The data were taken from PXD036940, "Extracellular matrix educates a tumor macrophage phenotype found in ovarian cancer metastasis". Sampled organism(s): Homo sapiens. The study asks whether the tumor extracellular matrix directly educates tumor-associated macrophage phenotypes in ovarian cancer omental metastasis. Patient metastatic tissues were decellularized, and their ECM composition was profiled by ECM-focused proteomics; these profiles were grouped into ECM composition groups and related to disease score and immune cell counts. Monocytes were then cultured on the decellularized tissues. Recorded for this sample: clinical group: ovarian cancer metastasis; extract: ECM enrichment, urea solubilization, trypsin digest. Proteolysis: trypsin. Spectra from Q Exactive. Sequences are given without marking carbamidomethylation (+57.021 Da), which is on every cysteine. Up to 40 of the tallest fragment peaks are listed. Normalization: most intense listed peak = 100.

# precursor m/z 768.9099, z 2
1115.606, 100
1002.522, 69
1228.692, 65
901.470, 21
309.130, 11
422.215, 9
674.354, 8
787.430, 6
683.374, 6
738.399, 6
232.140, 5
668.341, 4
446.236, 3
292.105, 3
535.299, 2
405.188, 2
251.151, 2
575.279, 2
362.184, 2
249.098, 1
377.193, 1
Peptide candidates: {"[+43.0058]-QHLLTNLVEVDGR": "85%", "something unlisted": "15%"}
Formula: C65H109N21O22
Error: -0.2 ppm
Cleavages seen: 9 of 12
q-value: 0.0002
Source protein: sn-1-specific diacylglycerol lipase ABHD11 (ABHD11, Q8NFV4)
Species: Homo sapiens
Neutral mass: 1535.805 Da
Order not fixed by the main ion series: L7-V8, V10-D11, G12-R13
Fragment assignments:
232.140: y2
251.151: HL internal
292.105: b2-NH3
309.130: b2
405.188: b3-NH3
422.215: b3
446.236: y4
535.299: b4
575.279: y5
683.374: y12 2+
787.430: y7
901.470: y8
1002.522: y9
1115.606: y10
1228.692: y11